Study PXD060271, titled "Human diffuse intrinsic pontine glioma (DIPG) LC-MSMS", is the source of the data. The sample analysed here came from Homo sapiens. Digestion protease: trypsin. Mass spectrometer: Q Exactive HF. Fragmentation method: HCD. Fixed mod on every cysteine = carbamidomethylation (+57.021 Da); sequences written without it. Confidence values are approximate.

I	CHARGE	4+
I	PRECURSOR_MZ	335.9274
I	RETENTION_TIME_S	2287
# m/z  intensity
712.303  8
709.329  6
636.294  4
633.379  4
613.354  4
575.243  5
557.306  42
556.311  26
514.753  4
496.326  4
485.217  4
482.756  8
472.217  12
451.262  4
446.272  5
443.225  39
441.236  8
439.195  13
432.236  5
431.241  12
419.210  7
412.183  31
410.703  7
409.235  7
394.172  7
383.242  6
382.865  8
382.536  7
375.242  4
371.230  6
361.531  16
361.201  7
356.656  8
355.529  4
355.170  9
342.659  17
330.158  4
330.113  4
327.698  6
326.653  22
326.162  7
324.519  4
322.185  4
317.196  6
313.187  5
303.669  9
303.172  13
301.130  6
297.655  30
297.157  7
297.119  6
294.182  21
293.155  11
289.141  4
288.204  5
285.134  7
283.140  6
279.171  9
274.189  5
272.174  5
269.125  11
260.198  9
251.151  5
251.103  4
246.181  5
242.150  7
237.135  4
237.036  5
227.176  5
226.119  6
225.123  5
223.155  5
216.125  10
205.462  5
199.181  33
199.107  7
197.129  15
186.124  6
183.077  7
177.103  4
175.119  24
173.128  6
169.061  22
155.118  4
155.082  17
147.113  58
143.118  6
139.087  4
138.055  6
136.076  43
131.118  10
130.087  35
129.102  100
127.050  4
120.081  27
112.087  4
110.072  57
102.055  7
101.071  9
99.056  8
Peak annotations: 147.113 y1 +K | 246.181 y2 +V | 383.242 y3 +H | 496.326 y4 +L | 633.379 y5 +H | 317.196 y5^2+ | 441.236 y7^2+ +M[+15.9949]T | 514.753 y8^2+ +M[+15.9949] | 242.150 b2 +LQ | 313.187 b3 +A | 129.102 y1-H2O | 130.087 y1-NH3 | 409.235 y7-CH4SO^2+ | 432.236 y7-H2O^2+ | 482.756 y8-CH4SO^2+ | 225.123 b2-NH3 | 101.071 immonium Q | 110.072 immonium H
Candidate: LQAM[+15.9949]M[+15.9949]THLHVK
Probability correct: 99%
Lower-ranked matches: none
Formula: C57H97N17O16S2
Calculated monoisotopic mass: 1339.6741 Da
Share of listed intensity explained: 28%
Protein: Forkhead box protein P1 (FOXP1, Q9H334)
Residues the ladder does not order: L1-Q2, M5-T6